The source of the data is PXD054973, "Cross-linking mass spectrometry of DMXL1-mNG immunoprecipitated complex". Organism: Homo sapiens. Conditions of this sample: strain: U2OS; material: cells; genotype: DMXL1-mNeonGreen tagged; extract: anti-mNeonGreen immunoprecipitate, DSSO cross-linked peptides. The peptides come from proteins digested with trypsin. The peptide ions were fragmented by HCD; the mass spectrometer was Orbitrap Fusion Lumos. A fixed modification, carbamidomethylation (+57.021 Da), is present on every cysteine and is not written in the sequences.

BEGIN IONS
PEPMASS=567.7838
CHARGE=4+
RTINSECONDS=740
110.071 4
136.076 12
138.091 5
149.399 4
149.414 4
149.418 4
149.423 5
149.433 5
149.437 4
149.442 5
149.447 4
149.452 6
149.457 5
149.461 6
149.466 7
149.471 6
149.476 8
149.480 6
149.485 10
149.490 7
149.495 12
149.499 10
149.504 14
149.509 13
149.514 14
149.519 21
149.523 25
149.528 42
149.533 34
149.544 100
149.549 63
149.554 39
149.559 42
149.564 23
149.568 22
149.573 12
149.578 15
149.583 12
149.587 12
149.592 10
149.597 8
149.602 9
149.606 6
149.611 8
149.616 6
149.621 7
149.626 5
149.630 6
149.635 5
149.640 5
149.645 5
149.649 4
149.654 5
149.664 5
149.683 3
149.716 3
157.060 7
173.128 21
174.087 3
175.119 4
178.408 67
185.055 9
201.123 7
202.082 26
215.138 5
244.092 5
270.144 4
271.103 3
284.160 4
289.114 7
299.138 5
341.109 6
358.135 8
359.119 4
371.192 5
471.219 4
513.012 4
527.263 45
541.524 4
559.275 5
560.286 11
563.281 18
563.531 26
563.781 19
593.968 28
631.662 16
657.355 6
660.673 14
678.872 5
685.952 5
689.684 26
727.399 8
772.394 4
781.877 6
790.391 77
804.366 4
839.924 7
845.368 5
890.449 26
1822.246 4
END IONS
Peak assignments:
175.119: y1
527.263: y4
845.368: y7
790.391: y14^2
839.924: y15^2
560.286: y15^3
890.449: y16^2
593.968: y16^3
631.662: y17^3
660.673: y18^3
689.684: y19^3
202.082: b2
289.114: b3
781.877: y14-NH3^2
185.055: b2-NH3
271.103: b3-H2O
358.135: b4-H2O
359.119: b4-NH3
471.219: b5-H2O
174.087: a2
563.281: p-H2O^4
563.531: p-NH3^4
110.071: immonium H
563.781: p-NH3^4 iso1
Suggested sequence: SNSSITVPGRPVEVSCAHTNR
Est. probability: 90%
Modifications: only the fixed ones | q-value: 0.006 | From protein: DmX-like protein 1 (DMXL1, Q9Y485) | Protein positions: 1036-1056 | Neutral mass: 2267.106 Da | Order taken from the database: S1-N2, P8-V14, S15-A17, H18-N20